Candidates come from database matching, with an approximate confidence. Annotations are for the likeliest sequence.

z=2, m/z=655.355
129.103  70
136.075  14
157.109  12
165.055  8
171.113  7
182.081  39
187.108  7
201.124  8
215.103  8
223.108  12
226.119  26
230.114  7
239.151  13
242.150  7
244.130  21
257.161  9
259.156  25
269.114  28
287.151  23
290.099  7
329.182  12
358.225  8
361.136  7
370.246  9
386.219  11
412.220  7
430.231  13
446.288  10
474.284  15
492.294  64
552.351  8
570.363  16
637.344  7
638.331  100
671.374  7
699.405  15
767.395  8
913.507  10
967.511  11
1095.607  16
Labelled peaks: y1 at 182.081 | y2 at 269.114 | y6 at 767.395 | y8 at 967.511 | y9 at 1095.607 | b2 at 215.103 | b4 at 430.231 | b6 at 671.374 | b4-H2O at 412.220 | a2 at 187.108 | internal-SIQ at 329.182 | internal-IQK at 370.246 | imm Y at 136.075
Candidates, best first: {"VDKSIQKIESY": "99%"}
Theoretical neutral mass: 1308.6925 Da
Matched intensity: 25%
Cleavages seen: 7 of 10
From protein: Uncharacterized protein T20B12.3 (T20B12.3, P41843)
Location: 398-408

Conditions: Organism(s): Caenorhabditis elegans. The study asks whether the disordered C-terminal domain of the synaptonemal complex protein SYP-4 carries phosphorylation sites that regulate meiotic crossovers in C. elegans. HA-tagged SYP-4 was immunoprecipitated from meiotic nuclei of synchronised young adults (three biological replicates; two trypsin-digested, one chymotrypsin-digested) and analysed for phosphosites. There are no treatment or genotype comparisons. Sample details: strain: syp-4::ha(ie29); gfp::cosa-1(meIs8); genotype: HA-tagged SYP-4, GFP-tagged COSA-1; material: meiotic nuclei from germline; time: young adult (48 hours after L1); medium: peptone-enriched nematode growth medium with E. coli OP50; treatment: bait: anti-HA antibody (SYP-4::HA); extract: anti-HA immunoprecipitation, in-gel digestion. The proteins had been digested by chymotrypsin.